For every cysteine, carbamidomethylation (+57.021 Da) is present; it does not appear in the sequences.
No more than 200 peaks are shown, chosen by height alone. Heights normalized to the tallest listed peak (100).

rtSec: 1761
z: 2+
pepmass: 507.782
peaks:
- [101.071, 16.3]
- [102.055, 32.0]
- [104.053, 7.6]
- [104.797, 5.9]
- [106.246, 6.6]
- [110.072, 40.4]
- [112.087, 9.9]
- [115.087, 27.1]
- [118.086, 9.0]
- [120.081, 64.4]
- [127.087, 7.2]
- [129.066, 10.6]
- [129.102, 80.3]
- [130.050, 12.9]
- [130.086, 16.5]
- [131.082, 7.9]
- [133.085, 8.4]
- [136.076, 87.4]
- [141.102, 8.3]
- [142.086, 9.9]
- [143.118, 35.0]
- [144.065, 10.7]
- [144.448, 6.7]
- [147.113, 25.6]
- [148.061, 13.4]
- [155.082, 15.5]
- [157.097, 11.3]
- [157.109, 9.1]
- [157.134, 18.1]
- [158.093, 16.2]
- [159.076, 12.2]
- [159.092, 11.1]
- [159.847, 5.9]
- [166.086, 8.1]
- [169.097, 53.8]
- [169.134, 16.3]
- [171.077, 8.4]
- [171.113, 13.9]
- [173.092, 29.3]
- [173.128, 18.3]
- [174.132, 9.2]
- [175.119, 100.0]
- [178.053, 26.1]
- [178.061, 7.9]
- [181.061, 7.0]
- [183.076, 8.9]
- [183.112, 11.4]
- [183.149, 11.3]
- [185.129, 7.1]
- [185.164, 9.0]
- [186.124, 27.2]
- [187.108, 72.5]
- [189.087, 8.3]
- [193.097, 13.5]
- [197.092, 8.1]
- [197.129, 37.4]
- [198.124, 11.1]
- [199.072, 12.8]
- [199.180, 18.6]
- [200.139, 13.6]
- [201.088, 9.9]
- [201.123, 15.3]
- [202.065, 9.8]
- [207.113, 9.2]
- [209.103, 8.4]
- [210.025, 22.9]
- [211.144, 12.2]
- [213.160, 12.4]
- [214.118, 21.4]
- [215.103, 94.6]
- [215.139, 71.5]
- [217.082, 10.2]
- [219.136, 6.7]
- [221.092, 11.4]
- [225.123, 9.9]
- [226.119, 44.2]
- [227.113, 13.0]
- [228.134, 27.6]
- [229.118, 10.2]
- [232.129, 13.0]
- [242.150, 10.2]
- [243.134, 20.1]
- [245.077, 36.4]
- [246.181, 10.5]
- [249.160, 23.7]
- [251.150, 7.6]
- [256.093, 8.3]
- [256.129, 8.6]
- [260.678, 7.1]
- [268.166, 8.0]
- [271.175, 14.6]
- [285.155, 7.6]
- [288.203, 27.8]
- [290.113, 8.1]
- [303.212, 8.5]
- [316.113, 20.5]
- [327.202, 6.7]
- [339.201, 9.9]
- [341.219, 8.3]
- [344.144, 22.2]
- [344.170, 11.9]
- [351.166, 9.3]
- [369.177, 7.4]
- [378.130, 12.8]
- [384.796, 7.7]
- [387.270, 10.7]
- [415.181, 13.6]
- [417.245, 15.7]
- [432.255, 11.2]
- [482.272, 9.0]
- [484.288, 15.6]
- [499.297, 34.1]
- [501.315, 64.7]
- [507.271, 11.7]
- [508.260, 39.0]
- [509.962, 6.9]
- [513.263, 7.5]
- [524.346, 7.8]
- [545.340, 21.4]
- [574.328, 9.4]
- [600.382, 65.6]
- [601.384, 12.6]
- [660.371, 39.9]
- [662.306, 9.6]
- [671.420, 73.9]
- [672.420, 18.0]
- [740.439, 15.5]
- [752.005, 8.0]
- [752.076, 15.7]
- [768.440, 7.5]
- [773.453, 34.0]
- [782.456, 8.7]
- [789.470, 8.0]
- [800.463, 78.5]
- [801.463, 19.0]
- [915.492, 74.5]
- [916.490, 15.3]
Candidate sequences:
* VDEAVNVLR (confidence 0.99)
Modified residues: none; Matched intensity: 33%; Precursor neutral mass: 1013.549 Da
What each peak is: y1 175.119; b2 215.103; y7 800.463; y8 915.492; y6 671.420; a2 187.108; y5 600.382; y4 501.315; imm. E 102.055; y2 288.203; b3 344.144; internal DEA 316.113; y7 isotope 801.463; y6 isotope 672.420; y1-NH3 158.093; y4-NH3 484.288; y8 isotope 916.490; y2-NH3 271.175; b4 415.181; y5 isotope 601.384; y3 387.270; imm. R-NH3 112.087; y1-H2O 157.109; y7-H2O 782.456; b2-H2O 197.092; internal AVN 285.155; internal NVL 327.202

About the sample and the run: Origin (species): Macrostomum lignano. Recorded for this sample: strain: DV1. Proteins were digested with trypsin. MS instrument: Q Exactive | fragmentation: HCD.